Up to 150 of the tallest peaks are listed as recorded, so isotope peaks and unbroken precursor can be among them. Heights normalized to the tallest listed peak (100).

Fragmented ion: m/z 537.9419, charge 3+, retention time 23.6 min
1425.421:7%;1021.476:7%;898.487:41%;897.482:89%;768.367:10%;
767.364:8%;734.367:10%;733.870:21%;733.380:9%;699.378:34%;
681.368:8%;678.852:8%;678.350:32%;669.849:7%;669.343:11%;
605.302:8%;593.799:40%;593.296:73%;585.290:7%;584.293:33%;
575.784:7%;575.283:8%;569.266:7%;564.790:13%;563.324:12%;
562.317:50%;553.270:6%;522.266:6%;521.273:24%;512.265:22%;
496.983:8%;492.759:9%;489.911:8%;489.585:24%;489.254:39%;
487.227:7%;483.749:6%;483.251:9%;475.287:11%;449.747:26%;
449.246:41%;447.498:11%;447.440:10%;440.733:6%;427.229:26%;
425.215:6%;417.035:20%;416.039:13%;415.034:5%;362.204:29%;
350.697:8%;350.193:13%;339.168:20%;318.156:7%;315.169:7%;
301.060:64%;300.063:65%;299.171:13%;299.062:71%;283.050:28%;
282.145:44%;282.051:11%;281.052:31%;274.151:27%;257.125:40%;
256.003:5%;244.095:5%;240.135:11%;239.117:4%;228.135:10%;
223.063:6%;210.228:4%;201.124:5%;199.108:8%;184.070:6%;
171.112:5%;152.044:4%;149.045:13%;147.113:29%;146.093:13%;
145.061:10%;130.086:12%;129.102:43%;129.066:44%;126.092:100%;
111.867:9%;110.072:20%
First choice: GAQK[+42.0106]GSGSPTHSLSQK
Certainty: high
Alternatives: [+42.0106]-GAQKGSGSPTHSLSQK [very low]
Too few site-determining ions to place the modification firmly.
Elemental formula: C66H110N22O25; Calculated monoisotopic mass: 1610.8012 Da; Cleavages seen: 12 of 15; Observed mass: 1610.804 Da; Order taken from the database: G1-A2, P9-T10, S14-Q15
Peaks accounted for (first sequence): 126.092 Imm-K(ac)-NH3 | 897.482 y8 | 593.296 y12 2+ | 562.317 y5 | 129.066 b2 | 129.102 y1-H2O | 898.487 y8 isotope | 449.246 y8 2+ | 593.799 y12 2+ isotope | 257.125 b3 | 699.378 y6 | 584.293 y12-H2O 2+ | 678.350 y13 2+ | 362.204 y3 | 147.113 y1 | 449.747 y8 2+ isotope | 427.229 b4 | 521.273 y10 2+ | 512.265 y10-H2O 2+ | 733.870 y14-NH3 2+ | 110.072 Imm-H | 299.171 internal QK[+42.0106] | 350.193 y6 2+ | 564.790 y11 2+ | 563.324 y5 isotope | 130.086 y1-NH3 | 669.343 y13-H2O 2+ | 475.287 y4 | 734.367 y14-NH3 2+ isotope | 145.061 internal GS | 228.135 internal K[+42.0106]G | 733.380 y14-H2O 2+ | 492.759 y9 2+ | 681.368 y6-H2O | 350.697 y6 2+ isotope | 199.108 internal PT | 678.852 y13 2+ isotope | 669.849 y13-H2O 2+ isotope | 569.266 b12 2+ | 315.169 internal K[+42.0106]GS | 440.733 y8-NH3 2+ | 425.215 internal HSLS | 553.270 b6-H2O | 201.124 internal SL | 171.112 internal PT-CO | 239.117 b3-H2O

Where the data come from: The sample was prepared from Homo sapiens. Proteins were cut into peptides with trypsin. Fragmentation was carried out by HCD.